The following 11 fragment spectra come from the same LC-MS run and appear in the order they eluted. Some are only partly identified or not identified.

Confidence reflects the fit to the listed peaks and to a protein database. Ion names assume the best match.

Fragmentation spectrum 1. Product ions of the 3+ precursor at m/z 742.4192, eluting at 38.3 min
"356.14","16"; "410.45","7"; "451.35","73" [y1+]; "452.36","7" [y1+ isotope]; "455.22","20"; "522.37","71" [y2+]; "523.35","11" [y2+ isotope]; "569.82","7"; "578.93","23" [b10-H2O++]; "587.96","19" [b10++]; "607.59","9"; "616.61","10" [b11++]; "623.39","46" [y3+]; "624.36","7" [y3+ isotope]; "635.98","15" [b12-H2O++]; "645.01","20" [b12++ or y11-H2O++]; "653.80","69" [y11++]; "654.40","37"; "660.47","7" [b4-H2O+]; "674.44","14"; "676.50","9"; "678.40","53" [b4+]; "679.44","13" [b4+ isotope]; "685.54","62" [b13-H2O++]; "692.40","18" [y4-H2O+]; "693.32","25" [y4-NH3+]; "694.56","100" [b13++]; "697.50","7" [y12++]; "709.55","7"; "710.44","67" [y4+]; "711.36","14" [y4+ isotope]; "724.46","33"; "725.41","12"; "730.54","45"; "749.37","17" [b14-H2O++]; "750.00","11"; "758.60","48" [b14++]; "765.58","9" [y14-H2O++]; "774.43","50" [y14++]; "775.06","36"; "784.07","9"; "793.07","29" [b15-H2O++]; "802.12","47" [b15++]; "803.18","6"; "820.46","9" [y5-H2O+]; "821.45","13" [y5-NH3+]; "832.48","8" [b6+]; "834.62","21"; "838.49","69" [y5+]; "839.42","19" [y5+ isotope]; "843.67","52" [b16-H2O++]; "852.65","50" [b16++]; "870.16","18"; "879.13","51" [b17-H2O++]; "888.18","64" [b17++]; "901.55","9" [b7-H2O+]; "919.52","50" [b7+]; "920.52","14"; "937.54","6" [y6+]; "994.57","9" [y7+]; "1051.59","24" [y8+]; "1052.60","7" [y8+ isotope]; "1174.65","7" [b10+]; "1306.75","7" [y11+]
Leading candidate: K(tmtpro)TGSPGSPSAGGVQSTAK(tmtpro)
Conf.: 85%
Also possible: (tmtpro)-KTGSPGSPSAGGVQSTAK(tmtpro) - 10%
Localization is not certain.
Modified residues: a TMTpro tag on K1 and a TMTpro tag on K18
Calculated mass: 2224.2309 Da
Mass error: +2.2 ppm
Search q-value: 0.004

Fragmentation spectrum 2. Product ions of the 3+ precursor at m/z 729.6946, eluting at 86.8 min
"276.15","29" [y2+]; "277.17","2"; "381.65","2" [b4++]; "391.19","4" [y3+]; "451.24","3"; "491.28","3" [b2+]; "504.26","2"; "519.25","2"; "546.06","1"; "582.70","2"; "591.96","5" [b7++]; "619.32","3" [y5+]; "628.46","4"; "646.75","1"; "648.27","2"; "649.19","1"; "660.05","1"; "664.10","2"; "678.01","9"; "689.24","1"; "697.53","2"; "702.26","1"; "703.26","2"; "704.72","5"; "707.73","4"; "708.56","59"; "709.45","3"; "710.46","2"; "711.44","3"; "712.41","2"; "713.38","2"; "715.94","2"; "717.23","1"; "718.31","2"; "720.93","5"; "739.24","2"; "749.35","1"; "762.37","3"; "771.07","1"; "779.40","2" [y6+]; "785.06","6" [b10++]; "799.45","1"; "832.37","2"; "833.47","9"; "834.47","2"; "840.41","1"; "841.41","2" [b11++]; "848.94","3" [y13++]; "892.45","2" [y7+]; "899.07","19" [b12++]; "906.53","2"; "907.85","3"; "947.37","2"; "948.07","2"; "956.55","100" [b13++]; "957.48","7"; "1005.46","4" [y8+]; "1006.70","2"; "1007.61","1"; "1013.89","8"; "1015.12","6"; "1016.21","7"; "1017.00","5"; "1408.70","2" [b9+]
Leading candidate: (tmtpro)-ADRDQYELLC(cam)LDN(deam)TR
Conf.: 99%
Also possible: nothing close
Modified residues: a TMTpro tag on the N-terminus, carbamidomethylation on C10 and deamidation on N13
Calculated mass: 2186.0598 Da
Mass error: +1.0 ppm
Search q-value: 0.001

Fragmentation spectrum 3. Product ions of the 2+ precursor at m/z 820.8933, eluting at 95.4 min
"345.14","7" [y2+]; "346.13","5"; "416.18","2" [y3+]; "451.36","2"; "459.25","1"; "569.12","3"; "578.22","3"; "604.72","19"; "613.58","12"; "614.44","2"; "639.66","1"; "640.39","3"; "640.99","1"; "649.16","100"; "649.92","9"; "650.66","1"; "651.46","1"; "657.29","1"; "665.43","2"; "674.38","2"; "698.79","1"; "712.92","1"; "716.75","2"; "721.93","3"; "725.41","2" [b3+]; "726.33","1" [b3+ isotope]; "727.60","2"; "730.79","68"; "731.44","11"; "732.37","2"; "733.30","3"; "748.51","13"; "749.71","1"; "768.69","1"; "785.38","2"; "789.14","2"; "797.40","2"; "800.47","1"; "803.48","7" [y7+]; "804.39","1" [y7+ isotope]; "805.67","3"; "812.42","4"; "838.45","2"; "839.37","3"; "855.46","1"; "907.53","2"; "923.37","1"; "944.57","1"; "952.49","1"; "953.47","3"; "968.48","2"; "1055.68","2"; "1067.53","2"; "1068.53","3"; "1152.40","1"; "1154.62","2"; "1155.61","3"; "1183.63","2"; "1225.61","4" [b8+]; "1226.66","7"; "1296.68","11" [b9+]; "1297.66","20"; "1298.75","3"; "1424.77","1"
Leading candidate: (tmtpro)-EYQLNDSAAYY
Conf.: 90%
Also possible: nothing close
Modified residues: a TMTpro tag on the N-terminus
Calculated mass: 1639.7691 Da
Mass error: +1.8 ppm
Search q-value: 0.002

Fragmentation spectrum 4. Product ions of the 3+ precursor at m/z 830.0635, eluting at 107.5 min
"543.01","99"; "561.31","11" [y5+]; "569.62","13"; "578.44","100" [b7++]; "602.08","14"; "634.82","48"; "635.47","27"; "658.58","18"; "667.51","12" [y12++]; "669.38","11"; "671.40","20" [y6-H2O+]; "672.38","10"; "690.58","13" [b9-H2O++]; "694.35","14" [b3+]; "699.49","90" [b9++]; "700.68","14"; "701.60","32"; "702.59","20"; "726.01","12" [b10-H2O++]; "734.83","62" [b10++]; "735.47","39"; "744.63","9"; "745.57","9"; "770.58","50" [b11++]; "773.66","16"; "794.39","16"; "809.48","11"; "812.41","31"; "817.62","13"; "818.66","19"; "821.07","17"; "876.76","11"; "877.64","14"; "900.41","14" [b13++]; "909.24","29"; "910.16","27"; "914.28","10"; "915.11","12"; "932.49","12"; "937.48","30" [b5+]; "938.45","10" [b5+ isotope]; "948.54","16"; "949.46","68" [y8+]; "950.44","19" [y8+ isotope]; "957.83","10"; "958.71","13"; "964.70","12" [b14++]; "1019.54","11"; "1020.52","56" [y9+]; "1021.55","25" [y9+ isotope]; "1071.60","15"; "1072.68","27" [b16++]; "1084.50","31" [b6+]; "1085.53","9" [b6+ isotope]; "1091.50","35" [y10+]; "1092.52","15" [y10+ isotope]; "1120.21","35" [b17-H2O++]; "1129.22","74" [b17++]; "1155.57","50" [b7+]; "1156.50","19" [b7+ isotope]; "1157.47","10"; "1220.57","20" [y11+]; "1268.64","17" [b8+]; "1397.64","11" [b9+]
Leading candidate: (tmtpro)-EMEENFALEAAN(-nh3)YQDTIGR
Conf.: 70%
Also possible: nothing close

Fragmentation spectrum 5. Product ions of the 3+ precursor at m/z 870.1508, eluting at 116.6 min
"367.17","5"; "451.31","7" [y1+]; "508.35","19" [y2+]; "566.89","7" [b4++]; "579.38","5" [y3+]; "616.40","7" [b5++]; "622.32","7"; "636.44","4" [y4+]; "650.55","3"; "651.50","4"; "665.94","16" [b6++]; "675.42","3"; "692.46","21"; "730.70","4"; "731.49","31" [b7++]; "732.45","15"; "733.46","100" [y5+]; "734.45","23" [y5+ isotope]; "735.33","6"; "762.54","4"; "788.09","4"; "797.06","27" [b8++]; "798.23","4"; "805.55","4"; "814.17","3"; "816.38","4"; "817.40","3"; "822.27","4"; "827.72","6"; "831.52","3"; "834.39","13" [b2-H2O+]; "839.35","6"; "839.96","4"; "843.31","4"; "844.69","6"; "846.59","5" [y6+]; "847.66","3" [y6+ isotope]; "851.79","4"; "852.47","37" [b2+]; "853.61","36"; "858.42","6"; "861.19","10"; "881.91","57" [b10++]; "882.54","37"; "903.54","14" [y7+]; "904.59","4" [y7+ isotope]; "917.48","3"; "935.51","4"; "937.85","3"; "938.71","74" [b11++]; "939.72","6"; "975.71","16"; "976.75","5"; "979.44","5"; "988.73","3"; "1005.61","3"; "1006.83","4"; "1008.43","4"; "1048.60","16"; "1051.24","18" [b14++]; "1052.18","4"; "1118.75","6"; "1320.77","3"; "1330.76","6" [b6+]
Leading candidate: (tmtpro)-K(tmtpro)DC(triox)EVVMMIGLPGAGK(tmtpro)
Conf.: 85%
Also possible: nothing close
Modified residues: a TMTpro tag on the N-terminus, a TMTpro tag on K1, trioxidation on C3 and a TMTpro tag on K16
Calculated mass: 2607.4256 Da
Mass error: +1.9 ppm

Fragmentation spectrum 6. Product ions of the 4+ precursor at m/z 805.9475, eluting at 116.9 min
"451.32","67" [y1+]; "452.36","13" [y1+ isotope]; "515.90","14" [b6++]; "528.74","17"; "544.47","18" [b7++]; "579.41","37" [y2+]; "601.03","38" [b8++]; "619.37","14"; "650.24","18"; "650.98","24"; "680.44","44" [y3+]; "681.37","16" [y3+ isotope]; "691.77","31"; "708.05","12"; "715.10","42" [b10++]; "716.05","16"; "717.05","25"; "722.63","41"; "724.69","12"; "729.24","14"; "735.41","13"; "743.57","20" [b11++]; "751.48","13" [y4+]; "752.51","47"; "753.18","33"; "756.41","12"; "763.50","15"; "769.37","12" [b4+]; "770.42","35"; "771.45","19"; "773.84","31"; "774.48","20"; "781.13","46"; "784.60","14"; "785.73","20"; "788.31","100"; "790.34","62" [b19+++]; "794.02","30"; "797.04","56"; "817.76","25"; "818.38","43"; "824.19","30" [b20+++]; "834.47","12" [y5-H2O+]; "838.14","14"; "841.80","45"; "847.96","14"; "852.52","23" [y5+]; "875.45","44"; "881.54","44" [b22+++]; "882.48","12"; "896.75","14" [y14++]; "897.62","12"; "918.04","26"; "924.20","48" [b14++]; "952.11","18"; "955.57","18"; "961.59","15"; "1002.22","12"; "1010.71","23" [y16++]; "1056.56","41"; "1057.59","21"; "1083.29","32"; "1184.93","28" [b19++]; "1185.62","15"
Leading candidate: (tmtpro)-VIHDNFGIVEGLM(ox)TTVHAITATQK(tmtpro) with an M+1 precursor
Conf.: 80%
Also possible: nothing close

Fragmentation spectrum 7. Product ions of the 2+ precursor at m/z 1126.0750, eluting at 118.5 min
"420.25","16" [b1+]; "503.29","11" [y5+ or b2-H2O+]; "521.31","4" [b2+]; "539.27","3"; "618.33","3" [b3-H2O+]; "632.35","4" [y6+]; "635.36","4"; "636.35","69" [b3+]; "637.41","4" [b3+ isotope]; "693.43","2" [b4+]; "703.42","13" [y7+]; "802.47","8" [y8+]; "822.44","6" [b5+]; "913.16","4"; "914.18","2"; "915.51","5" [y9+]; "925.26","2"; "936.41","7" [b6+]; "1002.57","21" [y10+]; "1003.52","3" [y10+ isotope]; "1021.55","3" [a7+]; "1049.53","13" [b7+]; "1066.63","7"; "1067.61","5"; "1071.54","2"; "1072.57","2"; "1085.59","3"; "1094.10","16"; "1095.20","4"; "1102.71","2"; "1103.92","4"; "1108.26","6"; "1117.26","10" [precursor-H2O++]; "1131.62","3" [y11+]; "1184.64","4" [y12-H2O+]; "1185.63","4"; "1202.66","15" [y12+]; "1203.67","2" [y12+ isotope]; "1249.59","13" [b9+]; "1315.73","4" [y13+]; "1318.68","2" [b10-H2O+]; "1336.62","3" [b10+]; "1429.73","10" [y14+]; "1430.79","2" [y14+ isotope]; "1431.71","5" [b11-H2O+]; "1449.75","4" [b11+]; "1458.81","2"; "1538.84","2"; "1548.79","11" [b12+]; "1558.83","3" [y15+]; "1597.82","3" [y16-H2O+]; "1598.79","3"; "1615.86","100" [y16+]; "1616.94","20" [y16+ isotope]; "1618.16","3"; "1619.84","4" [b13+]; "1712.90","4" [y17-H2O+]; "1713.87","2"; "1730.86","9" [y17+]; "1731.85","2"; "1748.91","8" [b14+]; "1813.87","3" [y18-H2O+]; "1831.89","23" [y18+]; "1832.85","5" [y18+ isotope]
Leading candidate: (tmtpro)-DTN(deam)GENIAESLVAEGLASR
Conf.: 98%
Also possible: nothing close
Modified residues: a TMTpro tag on the N-terminus and deamidation on N3
Calculated mass: 2250.1300 Da
Mass error: +2.4 ppm
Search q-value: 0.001

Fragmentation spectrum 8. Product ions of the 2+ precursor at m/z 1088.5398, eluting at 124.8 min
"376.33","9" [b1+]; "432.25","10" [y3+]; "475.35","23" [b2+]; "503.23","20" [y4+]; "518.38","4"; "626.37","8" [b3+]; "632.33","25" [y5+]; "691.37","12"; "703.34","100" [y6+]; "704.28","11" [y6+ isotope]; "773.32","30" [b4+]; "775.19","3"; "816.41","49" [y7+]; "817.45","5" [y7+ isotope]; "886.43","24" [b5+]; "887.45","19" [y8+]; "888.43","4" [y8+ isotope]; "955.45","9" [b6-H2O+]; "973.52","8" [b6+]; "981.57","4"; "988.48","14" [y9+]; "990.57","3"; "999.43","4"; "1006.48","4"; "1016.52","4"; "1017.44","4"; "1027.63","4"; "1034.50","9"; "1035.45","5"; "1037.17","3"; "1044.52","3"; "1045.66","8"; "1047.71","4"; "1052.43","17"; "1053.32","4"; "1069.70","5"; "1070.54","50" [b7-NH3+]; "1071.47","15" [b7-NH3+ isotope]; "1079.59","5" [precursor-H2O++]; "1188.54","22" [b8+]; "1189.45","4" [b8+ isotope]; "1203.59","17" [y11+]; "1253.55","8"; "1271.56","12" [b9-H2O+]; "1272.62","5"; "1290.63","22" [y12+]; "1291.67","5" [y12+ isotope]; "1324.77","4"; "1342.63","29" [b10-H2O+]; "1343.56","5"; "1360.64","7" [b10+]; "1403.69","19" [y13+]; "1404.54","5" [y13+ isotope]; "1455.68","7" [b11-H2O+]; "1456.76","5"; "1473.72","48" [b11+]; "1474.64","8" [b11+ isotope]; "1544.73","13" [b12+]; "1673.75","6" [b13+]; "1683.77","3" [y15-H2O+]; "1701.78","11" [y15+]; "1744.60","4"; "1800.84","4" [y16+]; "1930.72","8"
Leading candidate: (tmtpro)-AVC(triox)M(ox)LSNTTAIAEAWAR
Conf.: 90%
Also possible: nothing close
Modified residues: a TMTpro tag on the N-terminus, trioxidation on C3 and oxidation on M4
Calculated mass: 2175.0625 Da
Mass error: +1.2 ppm

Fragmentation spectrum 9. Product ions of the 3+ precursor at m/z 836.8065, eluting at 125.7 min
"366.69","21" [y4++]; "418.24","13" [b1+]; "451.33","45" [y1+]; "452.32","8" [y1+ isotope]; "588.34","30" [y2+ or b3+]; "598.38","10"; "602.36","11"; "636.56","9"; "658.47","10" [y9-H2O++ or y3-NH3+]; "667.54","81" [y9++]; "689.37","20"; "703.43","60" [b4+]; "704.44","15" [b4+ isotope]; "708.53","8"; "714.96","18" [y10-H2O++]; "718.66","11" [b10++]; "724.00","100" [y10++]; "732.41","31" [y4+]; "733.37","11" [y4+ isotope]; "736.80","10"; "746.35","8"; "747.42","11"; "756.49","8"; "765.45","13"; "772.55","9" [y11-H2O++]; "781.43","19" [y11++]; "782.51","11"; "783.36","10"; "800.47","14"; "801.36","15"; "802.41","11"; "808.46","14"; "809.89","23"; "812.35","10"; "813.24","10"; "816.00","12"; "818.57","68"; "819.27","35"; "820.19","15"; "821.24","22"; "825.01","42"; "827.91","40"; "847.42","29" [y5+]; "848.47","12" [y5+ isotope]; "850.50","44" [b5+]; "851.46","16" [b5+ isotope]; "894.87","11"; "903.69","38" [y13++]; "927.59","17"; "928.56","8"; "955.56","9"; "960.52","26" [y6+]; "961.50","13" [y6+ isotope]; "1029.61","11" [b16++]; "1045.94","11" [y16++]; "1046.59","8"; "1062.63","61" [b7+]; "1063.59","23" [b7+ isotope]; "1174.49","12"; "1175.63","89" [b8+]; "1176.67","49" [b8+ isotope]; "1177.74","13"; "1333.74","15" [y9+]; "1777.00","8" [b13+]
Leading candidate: (tmtpro)-LGLDFPN(deam)LPYLIDGSHK(tmtpro)
Conf.: 99%
Also possible: nothing close
Modified residues: a TMTpro tag on the N-terminus, deamidation on N7 and a TMTpro tag on K17
Calculated mass: 2507.3921 Da
Mass error: +2.2 ppm
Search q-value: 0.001

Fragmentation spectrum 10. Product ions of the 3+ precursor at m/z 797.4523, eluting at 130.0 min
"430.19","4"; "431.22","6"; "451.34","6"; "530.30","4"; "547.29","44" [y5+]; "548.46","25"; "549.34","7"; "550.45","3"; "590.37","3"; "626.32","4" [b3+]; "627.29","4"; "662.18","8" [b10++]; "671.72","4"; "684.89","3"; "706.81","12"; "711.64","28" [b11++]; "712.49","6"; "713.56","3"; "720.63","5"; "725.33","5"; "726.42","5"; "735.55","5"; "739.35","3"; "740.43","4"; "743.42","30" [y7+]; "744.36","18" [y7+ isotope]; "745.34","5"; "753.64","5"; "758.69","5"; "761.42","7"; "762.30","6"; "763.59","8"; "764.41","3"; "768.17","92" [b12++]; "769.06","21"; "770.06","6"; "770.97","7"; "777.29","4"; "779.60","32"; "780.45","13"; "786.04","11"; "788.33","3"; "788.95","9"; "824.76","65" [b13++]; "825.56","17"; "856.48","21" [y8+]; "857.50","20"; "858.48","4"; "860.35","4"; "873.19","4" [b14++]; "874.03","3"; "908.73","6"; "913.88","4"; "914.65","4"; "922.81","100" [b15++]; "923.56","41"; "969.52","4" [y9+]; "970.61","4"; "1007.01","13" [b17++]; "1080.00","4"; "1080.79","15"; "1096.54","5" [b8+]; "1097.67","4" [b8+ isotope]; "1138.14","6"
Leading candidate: (tmtpro)-HIADLAGNPEVILPVPAFNV
Conf.: 99%
Also possible: nothing close
Modified residues: a TMTpro tag on the N-terminus
Calculated mass: 2389.3330 Da
Mass error: +0.9 ppm
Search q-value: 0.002

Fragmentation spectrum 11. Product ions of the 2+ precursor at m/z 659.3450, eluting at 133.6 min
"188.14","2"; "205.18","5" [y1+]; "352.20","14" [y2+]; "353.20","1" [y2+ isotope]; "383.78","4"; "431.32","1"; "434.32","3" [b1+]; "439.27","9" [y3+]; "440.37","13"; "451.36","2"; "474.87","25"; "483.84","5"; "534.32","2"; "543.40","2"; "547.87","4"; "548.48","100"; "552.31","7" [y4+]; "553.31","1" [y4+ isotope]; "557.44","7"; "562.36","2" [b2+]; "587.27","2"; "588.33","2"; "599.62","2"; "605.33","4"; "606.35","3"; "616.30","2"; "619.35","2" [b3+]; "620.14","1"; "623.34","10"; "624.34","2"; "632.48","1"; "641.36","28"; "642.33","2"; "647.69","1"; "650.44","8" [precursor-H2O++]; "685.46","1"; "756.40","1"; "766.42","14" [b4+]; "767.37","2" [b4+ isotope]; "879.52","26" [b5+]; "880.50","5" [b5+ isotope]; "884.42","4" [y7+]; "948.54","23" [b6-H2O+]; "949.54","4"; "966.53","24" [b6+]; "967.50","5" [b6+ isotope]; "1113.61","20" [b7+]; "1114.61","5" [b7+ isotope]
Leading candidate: (tmtpro)-EQGFLSFW
Conf.: 99%
Also possible: nothing close
Modified residues: a TMTpro tag on the N-terminus
Calculated mass: 1316.6726 Da
Mass error: +2.2 ppm
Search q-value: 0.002

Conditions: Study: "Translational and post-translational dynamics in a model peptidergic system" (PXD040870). Sampled organism(s): Rattus norvegicus. Experimental condition: strain: Sprague Dawley; material: supraoptic nucleus (neuronal cell bodies); group: treatments mixed within TMT plex: control and 48 h water deprivation; fraction: 13. Protein cleavage by trypsin. Run on Orbitrap Fusion Lumos, fragmented with CID. Fragments were measured at unit resolution, so match them within 0.5 m/z.